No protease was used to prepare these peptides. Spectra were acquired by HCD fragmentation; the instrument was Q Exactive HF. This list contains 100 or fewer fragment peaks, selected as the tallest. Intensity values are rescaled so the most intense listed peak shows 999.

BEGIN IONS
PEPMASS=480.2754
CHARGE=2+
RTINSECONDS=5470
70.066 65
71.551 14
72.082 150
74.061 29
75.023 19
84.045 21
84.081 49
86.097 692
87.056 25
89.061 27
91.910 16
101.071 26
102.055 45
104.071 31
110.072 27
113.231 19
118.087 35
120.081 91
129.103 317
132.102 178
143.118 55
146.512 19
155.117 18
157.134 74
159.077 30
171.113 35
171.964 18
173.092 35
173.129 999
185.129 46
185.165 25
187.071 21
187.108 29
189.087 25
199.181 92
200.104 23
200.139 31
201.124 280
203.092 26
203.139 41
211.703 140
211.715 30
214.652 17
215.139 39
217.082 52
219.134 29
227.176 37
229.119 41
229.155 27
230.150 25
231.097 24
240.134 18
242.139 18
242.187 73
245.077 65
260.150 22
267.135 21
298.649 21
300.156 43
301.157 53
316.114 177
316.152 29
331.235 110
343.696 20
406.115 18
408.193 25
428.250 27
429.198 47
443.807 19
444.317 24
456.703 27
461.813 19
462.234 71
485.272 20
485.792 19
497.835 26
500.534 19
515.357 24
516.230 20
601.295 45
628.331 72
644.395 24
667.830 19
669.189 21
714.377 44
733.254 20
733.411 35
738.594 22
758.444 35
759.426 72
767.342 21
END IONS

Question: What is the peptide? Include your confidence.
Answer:
1. SLDEALKAL 0.99

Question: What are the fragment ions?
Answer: {"E-H2O immonium": 84.05, "K-NH3 immonium": 84.08, "L/I immonium": 86.10, "E immonium": 102.06, "y1": 132.10, "a2": 173.13, "y2-H2O": 185.13, "int(KA)": 200.14, "b2": 201.12, "y2": 203.14, "int(DE-CO)": 217.08, "int(LD)": 229.12, "int(LK)": 242.19, "int(DE)": 245.08, "int(DEA)": 316.11, "b3": 316.15, "y3": 331.24, "y8-NH3^2": 428.25, "int(LDEA)": 429.20, "y4": 444.32, "y5": 515.36, "b5": 516.23, "y6": 644.40, "y7": 759.43}

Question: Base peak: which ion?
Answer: Assignment for m/z 173.129: a2, i.e. the first 2 residues (SL), charge 1+, minus CO.

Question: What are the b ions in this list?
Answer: b2, b3 and b5.